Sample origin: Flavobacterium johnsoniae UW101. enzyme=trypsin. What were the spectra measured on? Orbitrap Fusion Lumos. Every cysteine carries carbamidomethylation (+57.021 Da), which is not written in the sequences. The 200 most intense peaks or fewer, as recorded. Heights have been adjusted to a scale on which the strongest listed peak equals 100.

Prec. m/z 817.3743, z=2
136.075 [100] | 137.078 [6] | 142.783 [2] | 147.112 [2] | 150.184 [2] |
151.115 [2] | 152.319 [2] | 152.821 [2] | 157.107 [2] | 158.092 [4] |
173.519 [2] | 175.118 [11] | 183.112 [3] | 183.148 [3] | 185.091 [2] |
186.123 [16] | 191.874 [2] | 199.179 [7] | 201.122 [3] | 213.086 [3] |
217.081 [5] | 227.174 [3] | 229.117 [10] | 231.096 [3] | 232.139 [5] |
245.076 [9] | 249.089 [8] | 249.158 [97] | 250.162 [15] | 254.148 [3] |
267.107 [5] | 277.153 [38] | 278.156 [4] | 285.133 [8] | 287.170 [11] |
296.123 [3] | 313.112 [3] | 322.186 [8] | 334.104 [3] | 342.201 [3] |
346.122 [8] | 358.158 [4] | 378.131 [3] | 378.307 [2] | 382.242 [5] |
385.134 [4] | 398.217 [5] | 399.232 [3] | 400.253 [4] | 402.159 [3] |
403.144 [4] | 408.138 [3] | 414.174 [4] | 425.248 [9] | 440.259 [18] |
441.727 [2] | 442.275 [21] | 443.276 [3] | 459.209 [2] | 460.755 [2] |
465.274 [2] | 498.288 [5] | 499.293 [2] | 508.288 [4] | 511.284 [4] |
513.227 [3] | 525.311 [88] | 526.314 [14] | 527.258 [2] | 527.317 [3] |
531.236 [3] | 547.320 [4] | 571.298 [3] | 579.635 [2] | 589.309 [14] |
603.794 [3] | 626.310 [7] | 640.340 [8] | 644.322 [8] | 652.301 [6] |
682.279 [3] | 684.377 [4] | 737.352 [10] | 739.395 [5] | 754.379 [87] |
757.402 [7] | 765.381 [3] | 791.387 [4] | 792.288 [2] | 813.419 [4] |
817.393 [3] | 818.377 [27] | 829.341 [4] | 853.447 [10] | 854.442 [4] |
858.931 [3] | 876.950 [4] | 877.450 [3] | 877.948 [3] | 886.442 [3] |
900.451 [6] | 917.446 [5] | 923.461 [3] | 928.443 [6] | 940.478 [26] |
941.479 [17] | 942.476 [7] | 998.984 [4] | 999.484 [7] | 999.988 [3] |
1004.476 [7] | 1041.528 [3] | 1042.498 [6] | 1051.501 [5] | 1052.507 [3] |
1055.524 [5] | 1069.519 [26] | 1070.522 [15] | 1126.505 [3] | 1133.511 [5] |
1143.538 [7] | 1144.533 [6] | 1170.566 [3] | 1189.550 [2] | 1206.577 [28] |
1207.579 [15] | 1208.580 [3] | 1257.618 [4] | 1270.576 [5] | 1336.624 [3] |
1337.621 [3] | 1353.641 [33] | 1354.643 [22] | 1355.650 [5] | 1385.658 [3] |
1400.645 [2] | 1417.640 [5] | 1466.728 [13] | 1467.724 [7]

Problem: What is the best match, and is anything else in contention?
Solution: M[Oxidation]TEITNYITNDFR (almost certain)

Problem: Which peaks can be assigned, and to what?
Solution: 136.075 imm(Y), 175.118 y1, 249.089 b2, 322.186 y2, 1143.538 y9, 928.443 y7, 652.301 y5, 1144.533 y9 isotope, 137.078 imm(Y) isotope, 1042.498 y8, 158.092 y1-17, 378.131 b3, 1385.658 y11, 765.381 y6, 1126.505 y9-17, 185.091 b2-64, 157.107 y1-18

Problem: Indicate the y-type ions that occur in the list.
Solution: y1, y2, y5, y6, y7, y8, y9 and y11.